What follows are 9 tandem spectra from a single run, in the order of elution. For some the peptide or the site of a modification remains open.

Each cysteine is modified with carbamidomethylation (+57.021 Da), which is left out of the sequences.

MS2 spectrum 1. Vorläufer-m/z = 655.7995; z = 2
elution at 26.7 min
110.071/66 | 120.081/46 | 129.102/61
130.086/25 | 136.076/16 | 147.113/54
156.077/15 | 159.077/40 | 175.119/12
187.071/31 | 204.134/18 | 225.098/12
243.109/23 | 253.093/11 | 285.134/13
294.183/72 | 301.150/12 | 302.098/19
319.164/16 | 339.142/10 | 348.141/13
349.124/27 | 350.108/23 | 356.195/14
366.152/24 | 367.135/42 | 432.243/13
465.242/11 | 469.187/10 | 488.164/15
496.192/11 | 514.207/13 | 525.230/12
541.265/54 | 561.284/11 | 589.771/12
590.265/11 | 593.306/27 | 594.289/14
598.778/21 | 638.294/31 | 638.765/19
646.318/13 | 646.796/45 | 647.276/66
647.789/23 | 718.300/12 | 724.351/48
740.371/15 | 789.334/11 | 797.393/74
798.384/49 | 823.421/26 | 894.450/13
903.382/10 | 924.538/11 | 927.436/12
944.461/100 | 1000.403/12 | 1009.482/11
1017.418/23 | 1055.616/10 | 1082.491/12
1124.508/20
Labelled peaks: 147.113 [y1+ +K] | 294.183 [y2+ +F] | 465.242 [y4+ +GN] | 593.306 [y6+ +GA] | 740.371 [y7+ +F] | 797.393 [y8+ +G] | 944.461 [y9+ +F] | 541.265 [y10++ +H] | 598.778 [y11++ +N[+0.9840]] | 367.135 [b3+ +NN[+0.9840]H] | 514.207 [b4+ +F] | 718.300 [b6+ +GF] | 903.382 [b9+ +GAG] | 1017.418 [b10+ +N] | 129.102 [y1-H2O+] | 130.086 [y1-NH3+] | 927.436 [y9-NH3+] | 590.265 [y11-NH3++] | 349.124 [b3-H2O+] | 350.108 [b3-NH3+] | 496.192 [b4-H2O+] | 1000.403 [b10-NH3+] | 339.142 [a3+] | 646.796 [p-H2O++] | 647.276 [p-NH3++] | 225.098 [int N[+0.9840]H-CO] | 243.109 [int AGN] | 253.093 [int N[+0.9840]H] | 285.134 [int HF] | 110.071 [H immonium] | 120.081 [F immonium]
Peptide call: NN[+0.9840]HFGFGAGNFK (70%); or N[+0.9840]NHFGFGAGNFK (25%)

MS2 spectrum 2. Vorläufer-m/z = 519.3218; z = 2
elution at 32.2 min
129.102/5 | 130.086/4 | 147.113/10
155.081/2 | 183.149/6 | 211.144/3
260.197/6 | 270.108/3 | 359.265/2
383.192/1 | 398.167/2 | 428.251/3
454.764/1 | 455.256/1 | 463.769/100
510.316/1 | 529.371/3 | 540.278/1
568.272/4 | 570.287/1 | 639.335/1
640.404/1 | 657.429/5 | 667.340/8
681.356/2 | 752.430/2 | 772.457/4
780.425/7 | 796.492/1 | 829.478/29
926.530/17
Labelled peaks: 147.113 [y1+ +K] | 428.251 [y4+ +PPS] | 796.492 [y8+] | 129.102 [y1-H2O+] | 130.086 [y1-NH3+] | 510.316 [p-H2O++]
Peptide call: QLGIVVPPSK (70%); or other (30%)

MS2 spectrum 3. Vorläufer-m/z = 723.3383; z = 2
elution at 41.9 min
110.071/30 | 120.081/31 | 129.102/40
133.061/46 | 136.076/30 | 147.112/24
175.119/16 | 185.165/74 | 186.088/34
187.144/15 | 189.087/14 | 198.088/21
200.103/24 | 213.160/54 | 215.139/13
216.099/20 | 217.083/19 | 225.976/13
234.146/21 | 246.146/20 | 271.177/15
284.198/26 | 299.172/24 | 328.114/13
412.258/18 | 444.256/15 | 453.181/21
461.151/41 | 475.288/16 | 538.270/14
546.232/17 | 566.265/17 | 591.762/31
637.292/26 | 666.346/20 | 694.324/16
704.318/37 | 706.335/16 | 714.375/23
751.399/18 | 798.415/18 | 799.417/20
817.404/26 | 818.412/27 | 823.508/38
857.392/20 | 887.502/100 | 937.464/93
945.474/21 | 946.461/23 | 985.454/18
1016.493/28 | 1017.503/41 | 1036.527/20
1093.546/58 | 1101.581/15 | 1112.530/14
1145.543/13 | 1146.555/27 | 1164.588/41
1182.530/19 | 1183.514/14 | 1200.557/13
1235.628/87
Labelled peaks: 133.061 [y1+ +N] | 246.146 [y2+ +I] | 453.181 [b4+] | 566.265 [b5+ +L] | 637.292 [b6+ +A] | 694.324 [b7+ +G] | 857.392 [b8+ +Y] | 985.454 [b9+ +Q] | 1182.530 [b11-H2O+] | 1183.514 [b11-NH3+] | 538.270 [a5+] | 120.081 [F immonium] | 136.076 [Y immonium]
Peptide call: FSAM[+15.9949]LAGYQNTIN (99%)
Molecular formula: C63H96N16O21S

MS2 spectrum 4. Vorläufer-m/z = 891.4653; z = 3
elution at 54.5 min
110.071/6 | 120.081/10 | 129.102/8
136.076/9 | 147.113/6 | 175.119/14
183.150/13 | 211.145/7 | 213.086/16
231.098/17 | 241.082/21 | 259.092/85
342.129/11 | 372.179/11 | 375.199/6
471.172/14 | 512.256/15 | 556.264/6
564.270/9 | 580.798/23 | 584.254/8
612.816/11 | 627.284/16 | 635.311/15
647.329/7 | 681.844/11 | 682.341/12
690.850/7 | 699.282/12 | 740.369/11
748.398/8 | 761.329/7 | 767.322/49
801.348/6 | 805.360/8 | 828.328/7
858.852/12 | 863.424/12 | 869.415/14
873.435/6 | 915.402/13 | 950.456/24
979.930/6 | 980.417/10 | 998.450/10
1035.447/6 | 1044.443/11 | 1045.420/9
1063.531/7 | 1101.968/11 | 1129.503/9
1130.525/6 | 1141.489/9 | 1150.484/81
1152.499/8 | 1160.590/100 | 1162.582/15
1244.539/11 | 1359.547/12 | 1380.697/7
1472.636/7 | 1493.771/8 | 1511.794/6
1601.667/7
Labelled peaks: 175.119 [y1+ +R] | 564.270 [y5+] | 635.311 [y6+ +A] | 748.398 [y7+ +I] | 863.424 [y8+ +D] | 950.456 [y9+ +S] | 1063.531 [y10+ +I] | 1160.590 [y11+ +P] | 580.798 [y11++] | 612.816 [b12++] | 1511.794 [b15+ +SSL] | 647.329 [b13-H2O++] | 1380.697 [b14-H2O+] | 690.850 [b14-H2O++] | 1493.771 [b15-H2O+] | 110.071 [H immonium] | 120.081 [F immonium]
Peptide call: LAPAHTIFASNTSSLPISDIASSTNR selected as M+1 (90%)
Molecular formula: C115H187N33O40

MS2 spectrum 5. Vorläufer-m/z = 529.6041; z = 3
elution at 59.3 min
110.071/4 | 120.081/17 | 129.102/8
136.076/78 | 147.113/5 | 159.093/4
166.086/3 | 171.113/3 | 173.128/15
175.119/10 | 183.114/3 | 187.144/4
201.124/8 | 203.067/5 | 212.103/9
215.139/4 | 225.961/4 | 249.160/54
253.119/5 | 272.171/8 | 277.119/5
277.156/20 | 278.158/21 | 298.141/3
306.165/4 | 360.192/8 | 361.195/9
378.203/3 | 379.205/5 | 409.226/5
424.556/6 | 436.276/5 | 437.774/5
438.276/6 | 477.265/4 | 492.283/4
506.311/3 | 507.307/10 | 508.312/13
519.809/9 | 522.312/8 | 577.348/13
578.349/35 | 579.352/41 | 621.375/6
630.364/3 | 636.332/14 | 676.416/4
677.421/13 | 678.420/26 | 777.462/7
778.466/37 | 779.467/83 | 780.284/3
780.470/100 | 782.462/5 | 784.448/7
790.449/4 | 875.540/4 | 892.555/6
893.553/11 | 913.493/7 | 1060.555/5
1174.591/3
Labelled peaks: 175.119 [y1+ +R] | 272.171 [y2+ +P] | 409.226 [y3+ +H] | 522.312 [y4+ +L] | 621.375 [y5+ +V] | 784.448 [y6+ +Y] | 913.493 [y7+ +E] | 1060.555 [y8+ +F] | 1174.591 [y9+ +N] | 636.332 [y10++ +P] | 424.556 [y10+++] | 203.067 [b2+ +N[+0.9840]S] | 298.141 [b3-H2O+] | 110.071 [H immonium] | 120.081 [F immonium] | 136.076 [Y immonium]
Peptide call: N[+0.9840]SLPNFEYVLHPR (90%)
Molecular formula: C73H107N19O21

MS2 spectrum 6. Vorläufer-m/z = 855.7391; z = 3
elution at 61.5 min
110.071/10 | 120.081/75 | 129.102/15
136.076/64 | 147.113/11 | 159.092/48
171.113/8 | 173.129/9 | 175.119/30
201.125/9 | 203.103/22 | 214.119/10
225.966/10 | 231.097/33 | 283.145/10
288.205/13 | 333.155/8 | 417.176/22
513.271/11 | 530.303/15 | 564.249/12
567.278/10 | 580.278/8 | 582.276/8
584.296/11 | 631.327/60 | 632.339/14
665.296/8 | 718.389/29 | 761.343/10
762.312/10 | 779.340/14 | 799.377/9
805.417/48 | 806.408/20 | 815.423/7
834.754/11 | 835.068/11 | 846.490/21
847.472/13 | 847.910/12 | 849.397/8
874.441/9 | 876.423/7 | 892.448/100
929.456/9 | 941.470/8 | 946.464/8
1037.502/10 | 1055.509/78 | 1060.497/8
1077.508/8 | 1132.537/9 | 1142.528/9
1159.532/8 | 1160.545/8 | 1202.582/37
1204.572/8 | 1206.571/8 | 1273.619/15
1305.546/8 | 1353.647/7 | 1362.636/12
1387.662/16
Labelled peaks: 175.119 [y1+ +R] | 288.205 [y2+ +I] | 530.303 [y4+ +NQ] | 718.389 [y6+ +ST] | 805.417 [y7+ +S] | 892.448 [y8+ +S] | 1055.509 [y9+ +Y] | 1202.582 [y10+ +F] | 1273.619 [y11+ +A] | 1387.662 [y12+ +N] | 231.097 [b2+ +TE] | 417.176 [b3+ +W] | 564.249 [b4+ +F] | 665.296 [b5+ +T] | 779.340 [b6+ +N] | 1362.636 [b12+] | 513.271 [y4-NH3+] | 874.441 [y8-H2O+] | 1037.502 [y9-H2O+] | 941.470 [y17-H2O++] | 762.312 [b6-NH3+] | 1159.532 [b10-H2O+] | 1160.545 [b10-NH3+] | 203.103 [a2+] | 849.397 [p-H2O+++] | 173.129 [int TV-CO] | 201.125 [int TV] | 214.119 [int VN] | 333.155 [int NAF] | 120.081 [F immonium] | 136.076 [Y immonium] | 159.092 [W immonium]
Peptide call: TEWFTNPTTVNAFYSSSTNQIR selected as M+1 (99%)
Molecular formula: C114H166N30O38

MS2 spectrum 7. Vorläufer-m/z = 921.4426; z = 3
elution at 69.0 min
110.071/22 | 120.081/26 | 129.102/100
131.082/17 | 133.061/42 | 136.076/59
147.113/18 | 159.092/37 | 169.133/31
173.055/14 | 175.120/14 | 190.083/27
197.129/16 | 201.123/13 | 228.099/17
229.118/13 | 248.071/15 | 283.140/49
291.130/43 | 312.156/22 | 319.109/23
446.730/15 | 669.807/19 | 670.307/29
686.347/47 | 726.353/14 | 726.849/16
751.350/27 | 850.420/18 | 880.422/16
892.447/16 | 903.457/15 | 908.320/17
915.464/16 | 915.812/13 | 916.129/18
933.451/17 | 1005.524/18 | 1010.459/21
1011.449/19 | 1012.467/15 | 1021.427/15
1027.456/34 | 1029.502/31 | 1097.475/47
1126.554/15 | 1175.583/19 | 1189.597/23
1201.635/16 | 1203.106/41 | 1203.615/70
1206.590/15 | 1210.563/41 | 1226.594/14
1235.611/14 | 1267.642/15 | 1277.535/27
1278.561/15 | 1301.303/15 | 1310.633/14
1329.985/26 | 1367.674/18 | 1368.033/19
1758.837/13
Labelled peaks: 175.120 [y1+ +R] | 751.350 [y6+] | 850.420 [y7+ +V] | 1097.475 [y9+ +SC] | 1210.563 [y10+ +L] | 201.123 [b2+ +IS] | 880.422 [b9+] | 1027.456 [b10+ +M[+15.9949]] | 669.807 [b13++ +PVD] | 726.353 [b14++ +L] | 110.071 [H immonium] | 120.081 [F immonium] | 670.307 [b13++ isotope] | 726.849 [b14++ isotope]
Peptide call: ISHGGLEEGM[+15.9949]PVDLVLSCVDNFEAR selected as M+2 (90%)
Molecular formula: C117H186N32O41S2

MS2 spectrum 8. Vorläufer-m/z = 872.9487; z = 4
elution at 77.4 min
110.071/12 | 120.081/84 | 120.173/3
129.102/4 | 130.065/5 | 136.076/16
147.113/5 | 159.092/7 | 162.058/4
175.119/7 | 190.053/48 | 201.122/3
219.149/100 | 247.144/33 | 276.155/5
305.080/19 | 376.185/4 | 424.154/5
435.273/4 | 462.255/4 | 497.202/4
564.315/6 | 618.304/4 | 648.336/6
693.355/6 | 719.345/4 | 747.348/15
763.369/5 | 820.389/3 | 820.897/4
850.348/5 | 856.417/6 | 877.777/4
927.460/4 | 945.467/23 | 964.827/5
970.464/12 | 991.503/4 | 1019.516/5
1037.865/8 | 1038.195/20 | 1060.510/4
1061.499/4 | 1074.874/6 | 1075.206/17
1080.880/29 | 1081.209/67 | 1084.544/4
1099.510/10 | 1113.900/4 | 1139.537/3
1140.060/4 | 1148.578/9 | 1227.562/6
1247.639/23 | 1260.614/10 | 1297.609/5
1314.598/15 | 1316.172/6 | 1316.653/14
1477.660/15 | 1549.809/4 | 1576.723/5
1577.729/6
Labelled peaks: 147.113 [y1+ +K] | 276.155 [y2+ +E] | 462.255 [y4+ +SV] | 648.336 [y5+ +W] | 945.467 [y8+ +PAE] | 1060.510 [y9+ +D] | 1260.614 [y11+ +SL] | 763.369 [y13++ +HQ] | 820.389 [y14++ +N] | 1247.639 [y22++] | 1316.172 [y23++ +H] | 877.777 [y23+++] | 1037.865 [y27+++] | 1080.880 [y28+++ +E] | 1113.900 [y29+++ +V] | 247.144 [b2+ +FV] | 376.185 [b3+ +E] | 856.417 [b7+] | 1038.195 [b27+++] | 129.102 [y1-H2O+] | 927.460 [y8-H2O+] | 1148.578 [b20-H2O++] | 219.149 [a2+] | 201.122 [int SL] | 497.202 [int EGYF] | 110.071 [H immonium] | 120.081 [F immonium] | 136.076 [Y immonium] | 159.092 [W immonium] | 820.897 [y14++ isotope] | 1081.209 [y28+++ isotope]
Peptide call: FVEGYFIHPVGFEVLINHQSLDPAEWSVEK selected as M+2 (90%)
Molecular formula: C165H236N38O46

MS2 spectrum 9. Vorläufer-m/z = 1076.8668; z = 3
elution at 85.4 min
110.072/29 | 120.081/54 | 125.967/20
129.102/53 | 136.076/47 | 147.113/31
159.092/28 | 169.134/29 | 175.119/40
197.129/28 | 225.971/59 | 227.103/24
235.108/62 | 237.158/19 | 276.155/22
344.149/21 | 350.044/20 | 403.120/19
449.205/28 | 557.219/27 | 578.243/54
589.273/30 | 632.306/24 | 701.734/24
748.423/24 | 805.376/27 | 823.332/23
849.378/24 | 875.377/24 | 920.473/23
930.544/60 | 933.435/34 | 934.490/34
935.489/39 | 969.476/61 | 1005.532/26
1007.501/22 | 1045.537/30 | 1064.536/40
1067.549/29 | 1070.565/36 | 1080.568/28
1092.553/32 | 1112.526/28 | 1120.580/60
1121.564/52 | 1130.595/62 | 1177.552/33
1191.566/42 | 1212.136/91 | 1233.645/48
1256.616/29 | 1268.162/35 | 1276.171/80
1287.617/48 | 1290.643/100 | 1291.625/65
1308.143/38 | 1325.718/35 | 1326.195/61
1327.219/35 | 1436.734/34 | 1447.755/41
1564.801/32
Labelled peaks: 147.113 [y1+ +K] | 276.155 [y2+ +E] | 748.423 [y6+] | 934.490 [y7+ +W] | 1005.532 [y8+ +A] | 1120.580 [y9+ +D] | 1233.645 [y10+ +L] | 197.129 [b2+ +VP] | 1177.552 [b11+] | 589.273 [b11++] | 1290.643 [b12+ +L] | 129.102 [y1-H2O+] | 1287.617 [b24-H2O++] | 169.134 [a2+] | 557.219 [int PDGTGE] | 110.072 [H immonium] | 120.081 [F immonium] | 159.092 [W immonium] | 935.489 [y7+ isotope]
Peptide call: VPVSEGLEHNDLPDGTGEFLDAWLM[+15.9949]LVEK selected as M+2 (90%)
Molecular formula: C144H220N34O48S

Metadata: Source species: Scophthalmus maximus. Experimental condition: material: liver lipid droplets; time: 48 hours post-injection; treatment: PBS injection (control). Protease used: trypsin. Fragmentation was carried out by HCD, with Q Exactive HF as the instrument.